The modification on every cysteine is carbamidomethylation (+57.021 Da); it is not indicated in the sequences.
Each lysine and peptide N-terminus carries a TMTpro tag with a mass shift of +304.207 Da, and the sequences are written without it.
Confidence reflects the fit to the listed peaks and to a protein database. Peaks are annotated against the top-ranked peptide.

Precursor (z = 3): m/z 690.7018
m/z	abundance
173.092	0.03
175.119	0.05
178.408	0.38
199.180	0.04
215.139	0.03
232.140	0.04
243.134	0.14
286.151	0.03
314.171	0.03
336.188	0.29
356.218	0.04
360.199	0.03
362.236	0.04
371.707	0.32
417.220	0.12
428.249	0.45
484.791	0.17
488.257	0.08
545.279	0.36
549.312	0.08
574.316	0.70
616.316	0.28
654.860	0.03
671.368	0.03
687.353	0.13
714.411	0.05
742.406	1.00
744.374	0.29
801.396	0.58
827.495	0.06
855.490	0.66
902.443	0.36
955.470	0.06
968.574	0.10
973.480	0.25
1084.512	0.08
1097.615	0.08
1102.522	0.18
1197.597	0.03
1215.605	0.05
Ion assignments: internal AT at 173.09 | y1 at 175.12 | internal LE-CO at 215.14 | y2 at 232.14 | internal LE at 243.13 | y3-NH3 at 286.15 | internal LEA at 314.17 | internal LLE at 356.22 | y4 at 360.20 | b1 at 362.24 | y5 at 417.22 | y6 at 488.26 | y7 at 545.28 | b3 at 574.32 | y8 at 616.32 | b4 at 671.37 | y9 at 687.35 | a5 at 714.41 | b5 at 742.41 | y10 at 744.37 | y11 at 801.40 | a6 at 827.50 | b6 at 855.49 | y12 at 902.44 | y13-H2O at 955.47 | b7 at 968.57 | y13 at 973.48 | y14-H2O at 1084.51 | b8 at 1097.62 | y14 at 1102.52 | y15-H2O at 1197.60 | y15 at 1215.61
Proposed sequence: GPDPALLEATGGAAGAGGAGR
P(correct): 0.99
PTMs: only the fixed ones
Share of listed intensity explained: 77%
Bond coverage: 18 of 20
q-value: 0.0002
Protein match: BTB/POZ domain-containing adapter for CUL3-mediated RhoA degradation protein 1 (KCTD13, Q8WZ19)
Position in protein: 274-294
Measured neutral mass: 2069.084 Da
Stretches of unproven order: P2-D3, G18-A19

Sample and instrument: The biological material was derived from Homo sapiens. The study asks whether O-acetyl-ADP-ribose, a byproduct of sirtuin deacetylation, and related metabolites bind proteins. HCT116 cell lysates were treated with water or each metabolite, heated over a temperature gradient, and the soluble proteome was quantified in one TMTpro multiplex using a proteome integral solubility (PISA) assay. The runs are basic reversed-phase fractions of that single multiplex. The sample was digested using trypsin. Fragment spectra were generated by HCD and measured on Orbitrap Fusion Lumos.